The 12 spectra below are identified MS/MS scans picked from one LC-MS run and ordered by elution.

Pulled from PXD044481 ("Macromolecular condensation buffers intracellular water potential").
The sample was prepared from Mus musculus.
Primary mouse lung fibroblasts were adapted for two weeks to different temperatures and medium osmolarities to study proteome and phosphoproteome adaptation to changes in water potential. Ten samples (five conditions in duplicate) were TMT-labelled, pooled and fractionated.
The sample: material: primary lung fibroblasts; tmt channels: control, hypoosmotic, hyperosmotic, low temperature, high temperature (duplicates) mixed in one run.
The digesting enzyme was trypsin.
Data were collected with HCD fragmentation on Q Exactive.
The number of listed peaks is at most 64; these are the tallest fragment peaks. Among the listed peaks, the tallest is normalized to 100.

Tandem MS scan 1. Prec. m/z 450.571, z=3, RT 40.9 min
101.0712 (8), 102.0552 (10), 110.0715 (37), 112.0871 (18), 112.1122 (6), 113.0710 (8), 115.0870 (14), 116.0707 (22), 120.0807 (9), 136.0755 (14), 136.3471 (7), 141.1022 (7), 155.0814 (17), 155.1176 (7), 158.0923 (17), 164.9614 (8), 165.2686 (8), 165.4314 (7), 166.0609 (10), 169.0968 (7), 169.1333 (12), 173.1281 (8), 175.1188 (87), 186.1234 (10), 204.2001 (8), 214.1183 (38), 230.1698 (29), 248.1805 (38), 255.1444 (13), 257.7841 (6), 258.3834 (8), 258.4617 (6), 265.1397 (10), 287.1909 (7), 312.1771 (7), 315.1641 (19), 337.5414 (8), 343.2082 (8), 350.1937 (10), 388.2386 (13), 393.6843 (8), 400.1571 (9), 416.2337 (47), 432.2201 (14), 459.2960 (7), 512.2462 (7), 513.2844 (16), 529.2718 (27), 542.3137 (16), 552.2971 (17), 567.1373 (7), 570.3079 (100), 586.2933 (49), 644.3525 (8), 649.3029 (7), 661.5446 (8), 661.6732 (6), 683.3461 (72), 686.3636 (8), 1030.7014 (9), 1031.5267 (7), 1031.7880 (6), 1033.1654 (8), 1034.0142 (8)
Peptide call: [TMT6plex]-GEPGPPGPAGER
Chance of being right: 99%
Molecular formula: C55[13C]4H93N16[15N]O19
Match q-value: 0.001
Taxon: Mus musculus
Stretches of unproven order: A9-E11
Peak annotations:
570.3079,b4
175.1188,y1
683.3461,y7
586.2933,y6
416.2337,b2
230.1698,whole tag
529.2718,y5
112.0871,Imm-R-NH3
552.2971,b4-H2O
158.0923,y1-NH3
155.0814,int. PG
542.3137,a4
513.2844,b3
432.2201,y4
388.2386,a2
265.1397,y5 2+
102.0552,Imm-E
169.0968,int. PA
287.1909,b1
512.2462,y5-NH3
141.1022,int. PA-CO

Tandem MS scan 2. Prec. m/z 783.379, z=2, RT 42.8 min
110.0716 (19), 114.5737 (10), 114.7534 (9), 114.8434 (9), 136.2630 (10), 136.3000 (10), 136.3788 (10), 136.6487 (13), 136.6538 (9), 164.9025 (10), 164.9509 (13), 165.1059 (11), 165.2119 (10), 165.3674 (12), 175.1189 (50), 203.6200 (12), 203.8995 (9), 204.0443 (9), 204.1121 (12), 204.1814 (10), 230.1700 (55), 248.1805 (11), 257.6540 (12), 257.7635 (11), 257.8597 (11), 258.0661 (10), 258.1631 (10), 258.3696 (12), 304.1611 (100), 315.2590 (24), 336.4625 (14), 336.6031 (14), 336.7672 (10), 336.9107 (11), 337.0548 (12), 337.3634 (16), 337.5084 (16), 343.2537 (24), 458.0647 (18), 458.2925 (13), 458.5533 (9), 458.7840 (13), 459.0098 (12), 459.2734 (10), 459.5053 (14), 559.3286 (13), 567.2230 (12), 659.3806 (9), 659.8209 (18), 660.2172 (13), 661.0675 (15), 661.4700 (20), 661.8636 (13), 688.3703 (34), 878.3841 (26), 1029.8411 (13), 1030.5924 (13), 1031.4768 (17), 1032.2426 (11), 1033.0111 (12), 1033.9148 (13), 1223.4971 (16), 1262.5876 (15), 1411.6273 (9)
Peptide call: [TMT6plex]-ISEEPSTSSDER
Chance of being right: 90%
Molecular formula: C60[13C]4H105N16[15N]O28
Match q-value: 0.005
Taxon: Mus musculus
Stretches of unproven order: S2-E3, P5-D10
Peak annotations:
304.1611,y2
230.1700,whole tag
175.1189,y1
688.3703,b4
878.3841,y8
343.2537,b1
315.2590,a1
1223.4971,y11
1262.5876,b10
559.3286,b3

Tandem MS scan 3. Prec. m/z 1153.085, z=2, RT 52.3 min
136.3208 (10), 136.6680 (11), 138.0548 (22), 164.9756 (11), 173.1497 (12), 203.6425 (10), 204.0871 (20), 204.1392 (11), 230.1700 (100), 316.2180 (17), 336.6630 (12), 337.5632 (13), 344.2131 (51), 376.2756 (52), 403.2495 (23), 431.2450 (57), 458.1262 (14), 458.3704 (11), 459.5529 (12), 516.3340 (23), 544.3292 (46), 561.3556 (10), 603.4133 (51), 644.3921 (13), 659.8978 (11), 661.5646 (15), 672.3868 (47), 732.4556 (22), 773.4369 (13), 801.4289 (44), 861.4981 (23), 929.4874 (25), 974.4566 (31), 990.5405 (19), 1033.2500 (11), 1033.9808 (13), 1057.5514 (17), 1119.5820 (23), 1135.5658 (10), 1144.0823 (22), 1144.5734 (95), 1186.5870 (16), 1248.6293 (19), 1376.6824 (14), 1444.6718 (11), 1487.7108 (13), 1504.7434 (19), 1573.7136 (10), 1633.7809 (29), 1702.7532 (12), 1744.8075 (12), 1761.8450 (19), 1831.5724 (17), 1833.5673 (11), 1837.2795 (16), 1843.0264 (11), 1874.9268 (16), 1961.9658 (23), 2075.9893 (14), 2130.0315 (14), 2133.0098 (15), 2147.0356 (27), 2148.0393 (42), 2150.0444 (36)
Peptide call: [TMT6plex]-NSLQEQQEEEEEARK[TMT6plex]
Chance of being right: 99%
Molecular formula: C89[13C]8H159N25[15N]2O37
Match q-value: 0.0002
Taxon: Mus musculus
Stretches of unproven order: A13-R14
Peak annotations:
230.1700,whole tag
1144.5734,prec-NH3 2+
431.2450,b2
376.2756,y1
344.2131,b1
603.4133,y3
672.3868,b4
544.3292,b3
801.4289,b5
1633.7809,y11
929.4874,b6
516.3340,a3
861.4981,y5
403.2495,a2
1961.9658,y14
1119.5820,y7
732.4556,y4
1144.0823,prec-H2O 2+
1248.6293,y8
1504.7434,y10
990.5405,y6
1761.8450,y12
1057.5514,b7
316.2180,a1
1186.5870,b8
1874.9268,y13
1376.6824,y9
773.4369,a5
644.3921,a4
1487.7108,y10-NH3
1702.7532,b12
1744.8075,y12-NH3
1444.6718,b10
1573.7136,b11

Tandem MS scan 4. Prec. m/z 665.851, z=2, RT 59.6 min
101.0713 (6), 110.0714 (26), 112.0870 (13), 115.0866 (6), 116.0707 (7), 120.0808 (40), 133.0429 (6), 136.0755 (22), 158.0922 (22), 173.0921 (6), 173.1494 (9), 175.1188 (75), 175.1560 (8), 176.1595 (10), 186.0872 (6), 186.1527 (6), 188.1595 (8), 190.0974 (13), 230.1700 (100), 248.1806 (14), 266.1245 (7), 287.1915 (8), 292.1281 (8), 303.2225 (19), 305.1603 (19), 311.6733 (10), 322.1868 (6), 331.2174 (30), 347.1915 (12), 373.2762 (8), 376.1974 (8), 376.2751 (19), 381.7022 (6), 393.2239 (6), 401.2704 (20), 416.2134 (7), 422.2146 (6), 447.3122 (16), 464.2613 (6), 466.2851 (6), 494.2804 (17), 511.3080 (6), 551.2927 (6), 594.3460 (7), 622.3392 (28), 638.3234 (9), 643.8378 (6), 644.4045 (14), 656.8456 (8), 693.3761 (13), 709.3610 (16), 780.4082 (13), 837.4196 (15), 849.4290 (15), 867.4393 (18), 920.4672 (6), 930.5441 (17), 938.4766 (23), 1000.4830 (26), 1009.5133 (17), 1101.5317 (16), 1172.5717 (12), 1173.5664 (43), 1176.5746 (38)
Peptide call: [TMT6plex]-TYQASSAAFR
Chance of being right: 99%
Molecular formula: C56[13C]4H92N15[15N]O18
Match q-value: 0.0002
Taxon: Mus musculus
Stretches of unproven order: none
Peak annotations:
230.1700,whole tag
175.1188,y1
120.0808,Imm-F
331.2174,b1
622.3392,b3
1000.4830,y9
938.4766,b7
136.0755,Imm-Y
158.0922,y1-NH3
305.1603,y2-NH3
303.2225,a1
867.4393,b6
1009.5133,b8
494.2804,b2
709.3610,y7
849.4290,b6-H2O
837.4196,y8
780.4082,b5
693.3761,b4
112.0870,Imm-R-NH3
638.3234,y6
376.1974,y3-NH3
656.8456,prec-H2O 2+
292.1281,int. YQ
594.3460,a3
101.0713,Imm-Q
920.4672,b7-H2O
322.1868,y2
464.2613,y4
466.2851,a2
551.2927,y5
393.2239,y3

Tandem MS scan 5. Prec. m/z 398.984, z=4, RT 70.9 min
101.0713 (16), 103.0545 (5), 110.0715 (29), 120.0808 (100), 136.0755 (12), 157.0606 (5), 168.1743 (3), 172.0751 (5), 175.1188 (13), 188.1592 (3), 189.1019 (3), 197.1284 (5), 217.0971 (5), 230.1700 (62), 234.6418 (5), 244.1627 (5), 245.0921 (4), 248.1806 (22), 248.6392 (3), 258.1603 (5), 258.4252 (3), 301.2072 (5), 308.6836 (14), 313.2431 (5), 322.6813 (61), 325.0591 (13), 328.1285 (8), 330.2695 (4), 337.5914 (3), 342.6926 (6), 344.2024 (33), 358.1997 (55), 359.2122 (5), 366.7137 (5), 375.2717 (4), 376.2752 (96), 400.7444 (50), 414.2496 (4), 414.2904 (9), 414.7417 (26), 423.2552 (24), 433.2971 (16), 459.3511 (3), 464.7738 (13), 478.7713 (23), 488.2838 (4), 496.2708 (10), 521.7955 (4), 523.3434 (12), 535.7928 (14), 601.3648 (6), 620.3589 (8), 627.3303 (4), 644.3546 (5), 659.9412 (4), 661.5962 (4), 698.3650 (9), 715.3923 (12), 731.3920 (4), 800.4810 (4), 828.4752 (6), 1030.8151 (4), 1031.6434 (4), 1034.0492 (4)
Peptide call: [TMT6plex]-REEAIQNFK[TMT6plex]
Chance of being right: 99%
Molecular formula: C65[13C]8H119N17[15N]2O20
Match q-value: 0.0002
Taxon: Mus musculus
Stretches of unproven order: R1-E2
Peak annotations:
120.0808,Imm-F
376.2752,y1
230.1700,whole tag
322.6813,b3 2+
358.1997,b4 2+
414.7417,b5 2+
478.7713,b6 2+
101.0713,Imm-Q
535.7928,b7 2+
715.3923,b4
523.3434,y2
698.3650,b4-NH3
620.3589,y3-NH3
828.4752,b5
258.1603,b2 2+
644.3546,b3
627.3303,b3-NH3
800.4810,a5

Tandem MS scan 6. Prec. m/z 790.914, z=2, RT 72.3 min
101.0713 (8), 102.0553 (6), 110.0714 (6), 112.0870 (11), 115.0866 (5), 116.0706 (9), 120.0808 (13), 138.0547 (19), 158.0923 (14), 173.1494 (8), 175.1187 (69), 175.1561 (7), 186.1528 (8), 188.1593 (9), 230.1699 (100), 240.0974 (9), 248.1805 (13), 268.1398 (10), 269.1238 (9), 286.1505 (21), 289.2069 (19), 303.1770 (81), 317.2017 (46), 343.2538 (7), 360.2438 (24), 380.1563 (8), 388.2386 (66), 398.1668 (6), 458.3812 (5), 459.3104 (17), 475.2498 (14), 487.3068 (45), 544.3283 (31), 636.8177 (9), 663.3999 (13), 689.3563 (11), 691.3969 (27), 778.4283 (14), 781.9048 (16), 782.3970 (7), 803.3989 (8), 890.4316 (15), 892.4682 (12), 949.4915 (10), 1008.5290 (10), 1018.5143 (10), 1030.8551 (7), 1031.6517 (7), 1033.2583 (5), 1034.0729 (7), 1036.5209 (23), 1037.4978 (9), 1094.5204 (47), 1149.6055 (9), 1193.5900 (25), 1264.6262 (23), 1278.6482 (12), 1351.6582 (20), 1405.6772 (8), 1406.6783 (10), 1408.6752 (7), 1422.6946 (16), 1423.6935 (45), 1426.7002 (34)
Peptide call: [TMT6plex]-SAVGFSNGSLEQR
Chance of being right: 99%
Molecular formula: C64[13C]4H110N19[15N]O23
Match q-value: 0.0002
Taxon: Mus musculus
Stretches of unproven order: none
Peak annotations:
230.1699,whole tag
303.1770,y2
175.1187,y1
388.2386,b2
1094.5204,y10
317.2017,b1
487.3068,b3
544.3283,b4
691.3969,b5
1193.5900,y11
360.2438,a2
1264.6262,y12
1036.5209,b9
286.1505,y2-NH3
289.2069,a1
459.3104,a3
781.9048,prec-H2O 2+
890.4316,y8
778.4283,b6
158.0923,y1-NH3
663.3999,a5
120.0808,Imm-F
1278.6482,b11
892.4682,b7
689.3563,y6
112.0870,Imm-R-NH3
1008.5290,a9
1018.5143,b9-H2O
949.4915,b8
1149.6055,b10
1037.4978,y9
101.0713,Imm-Q
803.3989,y7
782.3970,prec-NH3 2+
102.0553,Imm-E

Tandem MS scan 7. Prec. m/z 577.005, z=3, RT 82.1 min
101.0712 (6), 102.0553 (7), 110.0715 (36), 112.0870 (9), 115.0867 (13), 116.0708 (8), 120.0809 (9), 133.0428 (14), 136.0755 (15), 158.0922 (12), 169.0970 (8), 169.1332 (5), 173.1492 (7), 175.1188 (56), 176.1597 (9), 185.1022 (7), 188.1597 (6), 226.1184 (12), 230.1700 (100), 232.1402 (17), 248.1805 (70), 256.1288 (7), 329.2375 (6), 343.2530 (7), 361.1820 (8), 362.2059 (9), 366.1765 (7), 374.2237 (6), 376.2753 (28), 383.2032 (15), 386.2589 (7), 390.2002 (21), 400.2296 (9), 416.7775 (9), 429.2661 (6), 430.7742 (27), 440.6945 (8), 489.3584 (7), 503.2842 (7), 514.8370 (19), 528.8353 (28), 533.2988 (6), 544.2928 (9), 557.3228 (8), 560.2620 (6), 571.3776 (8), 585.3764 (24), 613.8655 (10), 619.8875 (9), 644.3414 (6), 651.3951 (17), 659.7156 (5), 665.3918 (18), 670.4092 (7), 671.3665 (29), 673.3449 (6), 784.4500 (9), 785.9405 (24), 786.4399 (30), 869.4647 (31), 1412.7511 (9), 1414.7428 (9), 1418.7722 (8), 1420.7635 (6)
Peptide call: [TMT6plex]-C[Carbamidomethyl]IK[TMT6plex]PVLC[Carbamidomethyl]PQR
Chance of being right: 99%
Molecular formula: C70[13C]8H135N19[15N]2O18S2
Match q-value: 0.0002
Taxon: Mus musculus
Stretches of unproven order: P4-V5, P8-Q9
Peak annotations:
230.1700,whole tag
175.1188,y1
869.4647,y7
528.8353,b5 2+
430.7742,b3 2+
585.3764,b6 2+
390.2002,b1
665.3918,b7 2+
383.2032,y3-NH3
133.0428,Imm-C(cam)
158.0922,y1-NH3
613.8655,y8 2+
362.2059,a1
400.2296,y3
112.0870,Imm-R-NH3
503.2842,b2
670.4092,y9 2+
673.3449,y5
101.0712,Imm-Q
560.2620,y4

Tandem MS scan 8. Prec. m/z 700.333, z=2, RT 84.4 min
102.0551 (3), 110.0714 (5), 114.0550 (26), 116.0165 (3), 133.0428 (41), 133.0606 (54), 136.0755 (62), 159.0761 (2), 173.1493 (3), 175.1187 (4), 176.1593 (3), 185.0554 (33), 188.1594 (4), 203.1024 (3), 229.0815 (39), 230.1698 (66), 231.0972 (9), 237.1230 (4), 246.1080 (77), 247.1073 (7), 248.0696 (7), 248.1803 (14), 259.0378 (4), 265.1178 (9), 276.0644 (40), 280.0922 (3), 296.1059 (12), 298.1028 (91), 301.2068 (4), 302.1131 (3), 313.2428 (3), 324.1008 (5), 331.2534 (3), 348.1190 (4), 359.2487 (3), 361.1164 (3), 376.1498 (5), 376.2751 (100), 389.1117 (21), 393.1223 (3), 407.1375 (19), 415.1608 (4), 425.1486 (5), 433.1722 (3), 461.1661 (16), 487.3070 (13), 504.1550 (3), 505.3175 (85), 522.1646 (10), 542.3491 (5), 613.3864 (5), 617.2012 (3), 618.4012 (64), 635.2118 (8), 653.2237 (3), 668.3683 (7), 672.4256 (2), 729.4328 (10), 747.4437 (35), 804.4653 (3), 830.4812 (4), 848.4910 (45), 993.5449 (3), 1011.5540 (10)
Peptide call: [Acetyl]-ADC[Carbamidomethyl]YTELEK[TMT6plex]
Chance of being right: 99%
Molecular formula: C57[13C]4H95N12[15N]O22S
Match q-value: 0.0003
Taxon: Mus musculus
Stretches of unproven order: none
Peak annotations:
376.2751,y1
505.3175,y2
230.1698,whole tag
618.4012,y3
136.0755,Imm-Y
848.4910,y5
133.0428,Imm-C(cam)
276.0644,int. DC[Carbamidomethyl]
229.0815,b2
747.4437,y4
114.0550,b1
389.1117,b3
407.1375,int. C[Carbamidomethyl]YT-H2O
487.3070,y2-H2O
296.1059,int. C[Carbamidomethyl]Y-CO
729.4328,y4-H2O
1011.5540,y6
265.1178,int. YT
231.0972,int. TE
635.2118,b5-H2O
247.1073,int. YT-H2O
248.0696,int. DC[Carbamidomethyl]-CO
425.1486,int. C[Carbamidomethyl]YT
324.1008,int. C[Carbamidomethyl]Y
830.4812,y5-H2O
237.1230,int. YT-CO
993.5449,y6-H2O
203.1024,int. TE-CO
102.0551,Imm-E
359.2487,y1-NH3
653.2237,b5
361.1164,a3

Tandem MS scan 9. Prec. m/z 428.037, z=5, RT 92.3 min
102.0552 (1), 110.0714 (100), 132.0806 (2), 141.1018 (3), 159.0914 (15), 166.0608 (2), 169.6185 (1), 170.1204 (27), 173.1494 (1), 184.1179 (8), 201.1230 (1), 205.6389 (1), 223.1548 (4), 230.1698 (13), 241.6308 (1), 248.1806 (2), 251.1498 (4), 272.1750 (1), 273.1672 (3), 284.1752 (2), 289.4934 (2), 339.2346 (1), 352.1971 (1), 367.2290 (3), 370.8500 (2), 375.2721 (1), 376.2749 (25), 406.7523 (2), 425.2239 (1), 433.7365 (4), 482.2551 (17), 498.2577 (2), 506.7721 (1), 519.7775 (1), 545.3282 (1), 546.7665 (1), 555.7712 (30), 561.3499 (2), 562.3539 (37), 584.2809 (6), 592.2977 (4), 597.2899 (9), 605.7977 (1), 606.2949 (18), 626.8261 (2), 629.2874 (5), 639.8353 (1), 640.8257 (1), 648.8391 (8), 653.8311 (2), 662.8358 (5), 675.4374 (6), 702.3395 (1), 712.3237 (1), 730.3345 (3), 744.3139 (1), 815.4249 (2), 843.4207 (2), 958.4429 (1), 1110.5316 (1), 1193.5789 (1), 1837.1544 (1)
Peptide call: [TMT6plex]-HDIRDEDTIHIWK[TMT6plex]
Chance of being right: 99%
Molecular formula: C90[13C]8H152N24[15N]2O27
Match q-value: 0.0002
Stretches of unproven order: I3-R4
Peak annotations:
110.0714,Imm-H
562.3539,y2
555.7712,b7 2+
376.2749,y1
606.2949,b8 2+
482.2551,b2
159.0914,Imm-W
230.1698,whole tag
597.2899,b8-H2O 2+
184.1179,b1 2+
675.4374,y3
662.8358,b9 2+
433.7365,b5 2+
251.1498,b4 3+
273.1672,y2-NH3 2+
367.2290,b1
370.8500,b7 3+
498.2577,b6 2+
289.4934,b5 3+
406.7523,y4 2+
653.8311,b9-H2O 2+
241.6308,b2 2+
546.7665,b7-H2O 2+
339.2346,a1
425.2239,b5-NH3 2+
352.1971,int. TIH
545.3282,y2-NH3
1110.5316,b7
1193.5789,b8-H2O
102.0552,Imm-E

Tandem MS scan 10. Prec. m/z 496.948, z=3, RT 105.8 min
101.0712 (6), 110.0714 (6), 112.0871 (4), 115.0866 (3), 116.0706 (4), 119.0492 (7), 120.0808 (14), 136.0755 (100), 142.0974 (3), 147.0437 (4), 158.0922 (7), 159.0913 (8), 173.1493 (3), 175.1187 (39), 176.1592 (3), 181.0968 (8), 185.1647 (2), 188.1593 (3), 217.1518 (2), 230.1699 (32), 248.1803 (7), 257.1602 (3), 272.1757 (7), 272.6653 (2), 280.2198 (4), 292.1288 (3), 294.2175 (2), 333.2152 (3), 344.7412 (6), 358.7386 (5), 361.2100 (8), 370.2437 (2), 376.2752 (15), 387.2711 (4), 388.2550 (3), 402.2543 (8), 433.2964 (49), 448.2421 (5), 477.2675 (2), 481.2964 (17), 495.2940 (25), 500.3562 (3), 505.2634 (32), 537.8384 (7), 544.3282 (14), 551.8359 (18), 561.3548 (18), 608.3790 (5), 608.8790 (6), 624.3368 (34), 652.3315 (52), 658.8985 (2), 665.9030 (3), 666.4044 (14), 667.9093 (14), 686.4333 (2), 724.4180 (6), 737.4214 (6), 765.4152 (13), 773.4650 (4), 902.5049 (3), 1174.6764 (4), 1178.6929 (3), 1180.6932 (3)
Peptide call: [TMT6plex]-MSGFIYQGK[TMT6plex]
Chance of being right: 99%
Molecular formula: C63[13C]8H111N13[15N]2O17S
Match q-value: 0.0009
Taxon: Mus musculus
Stretches of unproven order: none
Peak annotations:
136.0755,Imm-Y
652.3315,b4
433.2964,y2
624.3368,a4
230.1699,whole tag
505.2634,b3
561.3548,y3
376.2752,y1
120.0808,Imm-F
544.3282,y3-NH3
765.4152,b5
361.2100,b1
101.0712,Imm-Q
724.4180,y4
737.4214,a5
448.2421,b2
292.1288,int. YQ
333.2152,a1
477.2675,a3
217.1518,y2 2+
272.6653,y3-NH3 2+
Likely also present: [TMT6plex]-K[TMT6plex]ESWILVR [z=3] - y1 175.1187, y3 387.2711, y4 500.3562, y5 686.4333, y6 773.4650, y7 902.5049

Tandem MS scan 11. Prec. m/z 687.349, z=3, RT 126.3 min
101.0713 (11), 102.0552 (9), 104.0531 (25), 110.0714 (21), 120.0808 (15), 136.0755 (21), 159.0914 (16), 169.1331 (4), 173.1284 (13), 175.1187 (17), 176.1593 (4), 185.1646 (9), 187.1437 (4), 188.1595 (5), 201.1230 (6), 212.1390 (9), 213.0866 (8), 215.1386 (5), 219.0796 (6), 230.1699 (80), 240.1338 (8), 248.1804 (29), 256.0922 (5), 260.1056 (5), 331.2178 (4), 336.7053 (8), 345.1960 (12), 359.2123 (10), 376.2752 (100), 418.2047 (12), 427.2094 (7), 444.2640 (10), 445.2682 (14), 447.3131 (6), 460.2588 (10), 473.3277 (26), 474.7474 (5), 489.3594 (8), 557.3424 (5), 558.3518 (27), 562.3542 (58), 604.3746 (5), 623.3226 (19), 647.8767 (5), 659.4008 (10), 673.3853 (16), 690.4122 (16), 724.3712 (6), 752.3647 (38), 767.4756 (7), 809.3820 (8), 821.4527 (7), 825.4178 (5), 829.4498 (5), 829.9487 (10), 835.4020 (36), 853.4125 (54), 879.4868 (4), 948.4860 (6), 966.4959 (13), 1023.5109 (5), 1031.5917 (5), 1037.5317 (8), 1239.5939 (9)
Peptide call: [TMT6plex]-ETYETLASDMQWK[TMT6plex]
Chance of being right: 99%
Molecular formula: C86[13C]8H144N18[15N]2O29S
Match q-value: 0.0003
Taxon: Mus musculus
Stretches of unproven order: S8-D9
Peak annotations:
376.2752,y1
230.1699,whole tag
562.3542,y2
853.4125,b5
752.3647,b4
835.4020,b5-H2O
104.0531,Imm-M
136.0755,Imm-Y
623.3226,b3
673.3853,y3-NH3
690.4122,y3
159.0914,Imm-W
966.4959,b6
101.0713,Imm-Q
460.2588,b2
359.2123,b1
1239.5939,b9
102.0552,Imm-E
1037.5317,b7
821.4527,y4
724.3712,a4
948.4860,b6-H2O
1023.5109,y6
260.1056,int. MQ
215.1386,int. TL
825.4178,a5
331.2178,a1
187.1437,int. TL-CO

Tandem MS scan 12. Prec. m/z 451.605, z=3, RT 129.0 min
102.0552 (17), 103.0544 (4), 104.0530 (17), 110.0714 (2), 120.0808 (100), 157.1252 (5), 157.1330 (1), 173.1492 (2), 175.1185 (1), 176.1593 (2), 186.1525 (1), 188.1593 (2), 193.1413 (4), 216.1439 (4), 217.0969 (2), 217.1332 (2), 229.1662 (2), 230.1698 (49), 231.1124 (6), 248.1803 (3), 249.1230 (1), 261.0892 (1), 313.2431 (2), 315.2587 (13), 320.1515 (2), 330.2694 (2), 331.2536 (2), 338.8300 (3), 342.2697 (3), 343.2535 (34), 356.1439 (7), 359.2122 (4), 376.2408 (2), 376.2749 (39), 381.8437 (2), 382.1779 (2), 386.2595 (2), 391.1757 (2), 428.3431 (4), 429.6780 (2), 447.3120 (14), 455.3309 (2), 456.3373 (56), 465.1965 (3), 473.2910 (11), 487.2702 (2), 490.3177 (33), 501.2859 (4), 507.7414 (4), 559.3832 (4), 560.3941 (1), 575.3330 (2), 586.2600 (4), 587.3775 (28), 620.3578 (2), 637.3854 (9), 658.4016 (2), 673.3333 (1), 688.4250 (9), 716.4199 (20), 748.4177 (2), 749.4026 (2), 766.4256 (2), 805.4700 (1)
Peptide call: [TMT6plex]-ILMEFNK[TMT6plex]
Chance of being right: 99%
Molecular formula: C57[13C]8H107N11[15N]2O15S
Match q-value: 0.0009
Taxon: Mus musculus
Stretches of unproven order: none
Peak annotations:
120.0808,Imm-F
456.3373,b2
230.1698,whole tag
376.2749,y1
343.2535,b1
490.3177,y2
587.3775,b3
716.4199,b4
102.0552,Imm-E
104.0530,Imm-M
315.2587,a1
473.2910,y2-NH3
637.3854,y3
688.4250,a4
428.3431,a2
559.3832,a3
748.4177,y4-H2O
620.3578,y3-NH3
766.4256,y4
749.4026,y4-NH3
261.0892,int. ME